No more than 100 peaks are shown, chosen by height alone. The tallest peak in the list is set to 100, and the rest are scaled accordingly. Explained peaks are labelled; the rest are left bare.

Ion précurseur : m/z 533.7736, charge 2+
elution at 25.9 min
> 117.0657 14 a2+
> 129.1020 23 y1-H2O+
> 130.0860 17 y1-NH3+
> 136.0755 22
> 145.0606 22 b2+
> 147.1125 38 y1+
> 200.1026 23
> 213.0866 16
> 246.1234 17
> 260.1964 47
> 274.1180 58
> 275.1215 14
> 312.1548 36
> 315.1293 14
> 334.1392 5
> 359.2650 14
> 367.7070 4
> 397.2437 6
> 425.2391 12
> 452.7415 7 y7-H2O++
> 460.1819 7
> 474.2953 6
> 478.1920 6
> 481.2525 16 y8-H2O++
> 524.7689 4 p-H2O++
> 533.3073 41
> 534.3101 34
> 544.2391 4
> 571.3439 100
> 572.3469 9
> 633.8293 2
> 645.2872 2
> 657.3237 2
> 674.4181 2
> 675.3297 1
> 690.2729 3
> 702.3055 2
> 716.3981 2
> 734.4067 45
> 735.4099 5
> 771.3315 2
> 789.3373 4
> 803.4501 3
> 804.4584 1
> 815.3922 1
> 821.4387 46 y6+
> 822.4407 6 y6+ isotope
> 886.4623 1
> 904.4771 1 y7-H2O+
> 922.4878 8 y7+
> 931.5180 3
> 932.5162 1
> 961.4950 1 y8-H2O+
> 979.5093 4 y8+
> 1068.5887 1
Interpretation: SGTKRVMC[+57.0215]K
Certainty: 0.95
Other contenders: none found
Modifications: carbamidomethylation on C8
Formula: C42H79N15O13S2
Calculated monoisotopic mass: 1065.5423 Da
Precursor error: -9.1 ppm
Matched intensity: 26%
Measured neutral mass: 1065.533 Da
Order not fixed by the main ion series: K4-C8

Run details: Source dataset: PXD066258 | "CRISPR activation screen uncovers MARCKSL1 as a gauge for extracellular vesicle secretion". Biological source: Homo sapiens. Protease: trypsin. Fragmentation mode: HCD.